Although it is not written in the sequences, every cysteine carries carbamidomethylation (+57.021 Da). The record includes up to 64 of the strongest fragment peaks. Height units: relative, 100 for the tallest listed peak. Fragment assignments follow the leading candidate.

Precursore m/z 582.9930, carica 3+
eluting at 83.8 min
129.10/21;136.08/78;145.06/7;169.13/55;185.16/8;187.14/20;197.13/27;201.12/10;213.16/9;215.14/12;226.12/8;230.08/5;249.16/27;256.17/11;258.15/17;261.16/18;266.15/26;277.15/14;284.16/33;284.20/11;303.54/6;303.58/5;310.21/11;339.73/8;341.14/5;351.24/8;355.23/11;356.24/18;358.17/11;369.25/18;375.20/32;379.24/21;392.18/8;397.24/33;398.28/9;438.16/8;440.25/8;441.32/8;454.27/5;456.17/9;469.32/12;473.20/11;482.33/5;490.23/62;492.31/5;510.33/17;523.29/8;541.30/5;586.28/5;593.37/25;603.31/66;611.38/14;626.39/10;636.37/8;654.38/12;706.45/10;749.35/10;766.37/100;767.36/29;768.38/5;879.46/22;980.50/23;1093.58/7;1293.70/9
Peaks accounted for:
129.10  y1-H2O
136.08  imm(Y)
145.06  b2
169.13  int PV-CO
187.14  int LT-CO
197.13  int PV
201.12  int SL
215.14  int LT
230.08  int DN
249.16  int LY-CO
258.15  b3
261.16  y2
266.15  int PVS-H2O
277.15  int LY
284.16  int PVS
310.21  int LPV
358.17  y3-NH3
375.20  y3
392.18  int YLD
397.24  int LPVS
454.27  b5
473.20  y4-NH3
490.23  y4
510.33  int PVSLL
523.29  b6-H2O
541.30  b6
586.28  y5-NH3
603.31  y5
611.38  int PVSLLT
626.39  a7
636.37  b7-H2O
654.38  b7
749.35  y6-NH3
766.37  y6
879.46  y7
980.50  y8
1093.58  y9
1293.70  y11
Peptide: SGLPVSLLTLYLDNNK 99%
PTMs: none | Chemical formula: C79H131N19O25 | Calculated monoisotopic mass: 1745.9564 Da | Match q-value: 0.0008 | Taxon: Homo sapiens | Residues the ladder does not order: S1-G2, P4-V5, N15-K16

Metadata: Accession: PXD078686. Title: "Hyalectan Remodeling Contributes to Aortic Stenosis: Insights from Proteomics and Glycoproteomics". Material from Homo sapiens was analysed. Sample conditions: material: aortic valve leaflet; extract: 4 M guanidine hydrochloride extract (core matrisome), deglycosylated. The digesting enzyme was trypsin. Which instrument and fragmentation? Q Exactive HF and HCD.